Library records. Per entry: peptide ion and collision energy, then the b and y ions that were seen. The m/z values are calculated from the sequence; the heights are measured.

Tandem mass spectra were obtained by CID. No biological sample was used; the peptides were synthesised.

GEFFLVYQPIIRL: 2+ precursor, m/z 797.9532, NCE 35
x=370.245, rel=1, ann=y6++; x=451.777, rel=2, ann=y7++; x=501.311, rel=12, ann=y8++; x=557.853, rel=4, ann=y9++; x=594.292, rel=204, ann=b5+; x=611.424, rel=999, ann=y5+; x=631.387, rel=18, ann=y10++; x=693.361, rel=503, ann=b6+; x=704.921, rel=14, ann=y11++; x=732.406, rel=85, ann=b12++;
x=739.482, rel=443, ann=y6+; x=769.443, rel=1, ann=y12++; x=856.424, rel=377, ann=b7+; x=902.546, rel=836, ann=y7+; x=984.483, rel=480, ann=b8+; x=1001.614, rel=486, ann=y8+; x=1081.535, rel=12, ann=b9+; x=1114.698, rel=157, ann=y9+; x=1194.619, rel=73, ann=b10+; x=1261.767, rel=27, ann=y10+;
x=1307.703, rel=287, ann=b11+; x=1408.835, rel=2, ann=y11+; x=1463.805, rel=1, ann=b12+; x=1537.878, rel=1, ann=y12+

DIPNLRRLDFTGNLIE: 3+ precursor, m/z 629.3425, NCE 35
x=229.118, rel=3, ann=b2+; x=261.145, rel=31, ann=y2+; x=326.171, rel=1, ann=b3+; x=355.203, rel=1, ann=b6++; x=374.229, rel=3, ann=y3+; x=433.254, rel=1, ann=b7++; x=440.214, rel=1, ann=b4+; x=488.271, rel=1, ann=y4+; x=545.293, rel=3, ann=y5+; x=547.309, rel=7, ann=b9++;
x=553.298, rel=8, ann=b5+; x=589.314, rel=1, ann=y10++; x=620.844, rel=8, ann=b10++; x=646.341, rel=1, ann=y6+; x=667.365, rel=1, ann=y11++; x=671.367, rel=8, ann=b11++; x=699.878, rel=5, ann=b12++; x=723.907, rel=1, ann=y12++; x=756.900, rel=128, ann=b13++; x=793.409, rel=1, ann=y7+;
x=813.442, rel=999, ann=b14++; x=829.455, rel=50, ann=y14++; x=865.500, rel=1, ann=b7+; x=869.984, rel=864, ann=b15++; x=885.997, rel=1, ann=y15++; x=908.436, rel=1, ann=y8+; x=978.584, rel=1, ann=b8+; x=1093.611, rel=1, ann=b9+; x=1333.722, rel=1, ann=y11+

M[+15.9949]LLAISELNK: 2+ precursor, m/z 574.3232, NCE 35
x=261.127, rel=330, ann=b2+; x=261.156, rel=330, ann=y2+; x=374.211, rel=661, ann=b3+; x=374.240, rel=661, ann=y3+; x=387.721, rel=1, ann=y7++; x=444.263, rel=17, ann=y8++; x=445.248, rel=360, ann=b4+; x=503.282, rel=107, ann=y4+; x=558.332, rel=300, ann=b5+; x=590.314, rel=563, ann=y5+;
x=645.364, rel=57, ann=b6+; x=703.398, rel=543, ann=y6+; x=774.407, rel=999, ann=b7+; x=774.436, rel=999, ann=y7+; x=887.491, rel=617, ann=b8+; x=887.520, rel=617, ann=y8+; x=1000.604, rel=15, ann=y9+; x=1001.534, rel=55, ann=b9+

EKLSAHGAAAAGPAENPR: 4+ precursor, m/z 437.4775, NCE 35
x=136.589, rel=3, ann=y2++; x=175.119, rel=4, ann=y1+; x=186.118, rel=1, ann=b3++; x=193.611, rel=9, ann=y3++; x=222.790, rel=1, ann=b6+++; x=241.798, rel=2, ann=b7+++; x=258.132, rel=22, ann=y4++; x=258.145, rel=22, ann=b2+; x=265.153, rel=1, ann=b5++; x=272.172, rel=97, ann=y2+;
x=293.651, rel=1, ann=y5++; x=333.682, rel=64, ann=b6++; x=336.514, rel=14, ann=b11+++; x=342.177, rel=781, ann=y6++; x=355.521, rel=77, ann=b12+++; x=362.193, rel=19, ann=b7++; x=370.688, rel=205, ann=y7++; x=386.215, rel=190, ann=y3+; x=387.872, rel=349, ann=b13+++; x=406.206, rel=16, ann=y8++;
x=411.551, rel=299, ann=b14+++; x=430.550, rel=4, ann=y14+++; x=454.565, rel=133, ann=b15+++; x=459.560, rel=16, ann=y15+++; x=468.749, rel=62, ann=b10++; x=477.244, rel=4, ann=y10++; x=492.579, rel=40, ann=b16+++; x=497.255, rel=28, ann=y16+++; x=504.267, rel=109, ann=b11++; x=515.257, rel=428, ann=y4+;
x=524.930, rel=50, ann=b17+++; x=529.298, rel=1, ann=b5+; x=532.778, rel=999, ann=b12++; x=541.273, rel=4, ann=y12++; x=581.304, rel=22, ann=b13++; x=586.294, rel=186, ann=y5+; x=609.802, rel=2, ann=y13++; x=616.823, rel=168, ann=b14++; x=666.357, rel=2, ann=b6+; x=681.344, rel=37, ann=b15++;
x=683.347, rel=38, ann=y6+; x=723.378, rel=1, ann=b7+; x=740.369, rel=5, ann=y7+; x=745.379, rel=2, ann=y16++; x=794.416, rel=2, ann=b8+; x=809.426, rel=1, ann=y17++; x=811.406, rel=1, ann=y8+; x=882.443, rel=1, ann=y9+; x=936.490, rel=1, ann=b10+; x=1064.548, rel=1, ann=b12+

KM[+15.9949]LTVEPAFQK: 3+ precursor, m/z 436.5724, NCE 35
x=147.113, rel=10, ann=y1+; x=195.114, rel=1, ann=b3++; x=245.638, rel=5, ann=b4++; x=247.142, rel=2, ann=y4++; x=275.171, rel=13, ann=y2+; x=276.138, rel=4, ann=b2+; x=295.668, rel=803, ann=y5++; x=359.694, rel=800, ann=b6++; x=360.190, rel=800, ann=y6++; x=389.222, rel=13, ann=b3+;
x=408.220, rel=55, ann=b7++; x=409.724, rel=27, ann=y7++; x=422.240, rel=55, ann=y3+; x=443.739, rel=110, ann=b8++; x=460.248, rel=11, ann=y8++; x=490.269, rel=43, ann=b4+; x=493.277, rel=999, ann=y4+; x=517.273, rel=14, ann=b9++; x=581.302, rel=24, ann=b10++; x=589.338, rel=191, ann=b5+;
x=590.308, rel=555, ann=y10++; x=590.330, rel=555, ann=y5+; x=718.380, rel=279, ann=b6+; x=719.372, rel=160, ann=y6+; x=818.441, rel=3, ann=y7+; x=886.470, rel=2, ann=b8+; x=919.488, rel=1, ann=y8+

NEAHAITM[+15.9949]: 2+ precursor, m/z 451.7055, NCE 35
x=166.053, rel=570, ann=y1+; x=244.093, rel=113, ann=b2+; x=262.117, rel=13, ann=b5++; x=267.101, rel=782, ann=y2+; x=315.130, rel=49, ann=b3+; x=318.659, rel=30, ann=b6++; x=330.163, rel=64, ann=y6++; x=369.182, rel=280, ann=b7++; x=380.185, rel=53, ann=y3+; x=394.684, rel=654, ann=y7++;
x=451.222, rel=15, ann=y4+; x=452.189, rel=3, ann=b4+; x=523.226, rel=80, ann=b5+; x=588.281, rel=48, ann=y5+; x=636.310, rel=999, ann=b6+; x=659.318, rel=299, ann=y6+; x=737.358, rel=559, ann=b7+; x=788.361, rel=131, ann=y7+

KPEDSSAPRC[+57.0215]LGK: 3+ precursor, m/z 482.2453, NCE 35
x=147.113, rel=4, ann=y1+; x=159.113, rel=1, ann=y3++; x=204.134, rel=12, ann=y2+; x=226.155, rel=27, ann=b2+; x=239.128, rel=1, ann=y4++; x=279.132, rel=1, ann=b5++; x=317.179, rel=2, ann=y5++; x=317.218, rel=2, ann=y3+; x=322.648, rel=1, ann=b6++; x=355.198, rel=4, ann=b3+;
x=358.167, rel=1, ann=b7++; x=365.705, rel=22, ann=y6++; x=401.224, rel=11, ann=y7++; x=444.740, rel=4, ann=y8++; x=470.225, rel=106, ann=b4+; x=488.256, rel=57, ann=y9++; x=545.769, rel=27, ann=y10++; x=557.257, rel=8, ann=b5+; x=564.759, rel=8, ann=b10++; x=610.290, rel=132, ann=y11++;
x=621.301, rel=35, ann=b11++; x=633.350, rel=3, ann=y5+; x=644.289, rel=12, ann=b6+; x=649.812, rel=194, ann=b12++; x=658.817, rel=999, ann=y12++; x=715.326, rel=11, ann=b7+; x=730.403, rel=35, ann=y6+; x=801.440, rel=8, ann=y7+; x=888.472, rel=4, ann=y8+; x=975.504, rel=10, ann=y9+;
x=1090.531, rel=4, ann=y10+

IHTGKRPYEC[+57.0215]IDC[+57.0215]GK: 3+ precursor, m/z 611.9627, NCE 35
x=176.603, rel=1, ann=b3++; x=204.134, rel=8, ann=y2+; x=205.113, rel=3, ann=b4++; x=240.100, rel=5, ann=y4++; x=251.150, rel=201, ann=b2+; x=269.161, rel=12, ann=b5++; x=347.211, rel=16, ann=b6++; x=352.198, rel=28, ann=b3+; x=364.165, rel=161, ann=y3+; x=409.219, rel=7, ann=b4+;
x=441.178, rel=7, ann=y7++; x=477.269, rel=8, ann=b8++; x=479.192, rel=19, ann=y4+; x=522.710, rel=7, ann=y8++; x=537.314, rel=16, ann=b5+; x=571.236, rel=40, ann=y9++; x=649.287, rel=26, ann=y10++; x=678.348, rel=14, ann=b11++; x=693.415, rel=5, ann=b6+; x=713.334, rel=22, ann=y11++;
x=735.862, rel=166, ann=b12++; x=741.845, rel=295, ann=y12++; x=752.307, rel=20, ann=y6+; x=790.468, rel=12, ann=b7+; x=792.369, rel=999, ann=y13++; x=815.877, rel=15, ann=b13++; x=844.388, rel=43, ann=b14++; x=860.898, rel=19, ann=y14++; x=881.349, rel=7, ann=y7+; x=953.532, rel=3, ann=b8+;
x=1044.412, rel=16, ann=y8+; x=1082.574, rel=1, ann=b9+; x=1141.465, rel=12, ann=y9+

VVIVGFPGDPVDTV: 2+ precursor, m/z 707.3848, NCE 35
x=199.144, rel=1, ann=b2+; x=219.134, rel=8, ann=y2+; x=312.228, rel=55, ann=b3+; x=334.161, rel=21, ann=y3+; x=411.297, rel=60, ann=b4+; x=433.229, rel=3, ann=y4+; x=468.318, rel=33, ann=b5+; x=530.282, rel=131, ann=y5+; x=615.386, rel=821, ann=b6+; x=645.309, rel=26, ann=y6+;
x=712.439, rel=5, ann=b7+; x=769.461, rel=21, ann=b8+; x=799.383, rel=999, ann=y8+; x=884.488, rel=140, ann=b9+; x=946.452, rel=27, ann=y9+; x=981.540, rel=5, ann=b10+; x=1003.473, rel=129, ann=y10+; x=1080.609, rel=87, ann=b11+; x=1102.542, rel=70, ann=y11+; x=1195.636, rel=54, ann=b12+;
x=1215.626, rel=2, ann=y12+; x=1296.683, rel=10, ann=b13+; x=1314.694, rel=1, ann=y13+